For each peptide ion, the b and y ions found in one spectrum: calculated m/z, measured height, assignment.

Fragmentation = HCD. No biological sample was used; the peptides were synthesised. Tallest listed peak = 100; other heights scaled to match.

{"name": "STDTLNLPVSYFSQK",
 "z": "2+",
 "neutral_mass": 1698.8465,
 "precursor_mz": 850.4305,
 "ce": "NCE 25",
 "mz_values": [147.11,189.09,275.17,304.11,362.20,405.16,509.27,518.25,632.29,672.34,745.37,759.37,842.43,858.44,941.49,955.49,1068.57,1182.62,1295.70,1396.75,1511.77],
 "intensity_values": [2,4,1,4,8,14,8,8,9,4,23,11,4,2,2,100,17,30,6,2,1],
 "annotation": ["y1","b2","y2","b3","y3","b4","y4","b5","b6","y5","b7","y6","b8","y7","b9","y8","y9","y10","y11","y12","y13"]}

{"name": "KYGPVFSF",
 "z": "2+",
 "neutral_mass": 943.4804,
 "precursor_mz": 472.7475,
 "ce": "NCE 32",
 "mz_values": [166.09,253.12,292.17,349.19,400.19,446.24,545.31,692.38,779.41],
 "intensity_values": [100,75,5,6,4,3,46,37,16],
 "annotation": ["y1","y2","b2","b3","y3","b4","b5","b6","b7"]}

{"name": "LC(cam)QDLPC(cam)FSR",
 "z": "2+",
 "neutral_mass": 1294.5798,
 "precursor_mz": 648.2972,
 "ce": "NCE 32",
 "mz_values": [175.12,262.15,274.12,333.66,402.18,409.22,517.21,569.25,591.76,630.29,666.30,779.39,894.41,1022.47,1182.50],
 "intensity_values": [4,5,27,6,3,5,15,5,6,1,100,36,38,61,4],
 "annotation": ["y1","y2","b2","y5++","b3","y3","b4","y4","y9++","b5","y5","y6","y7","y8","y9"]}

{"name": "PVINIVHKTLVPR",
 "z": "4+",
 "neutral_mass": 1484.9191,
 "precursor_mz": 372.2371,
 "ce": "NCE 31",
 "mz_values": [136.59,175.12,197.13,272.17,310.21,357.24,371.24,424.26,425.77,451.28,475.30,484.32,501.81,531.84,537.34,585.37,588.86,636.41,645.41,713.47,773.47,850.53,901.56,949.59],
 "intensity_values": [4,44,29,100,11,7,12,32,28,5,8,8,5,2,14,26,7,2,3,18,1,5,2,1],
 "annotation": ["y2++","y1","b2","y2","b3","y6++","y3","b4","y7++","b8++","y8++","y4","b9++","y9++","b5","y5","y10++","b6","y11++","y6","b7","y7","b8","y8"]}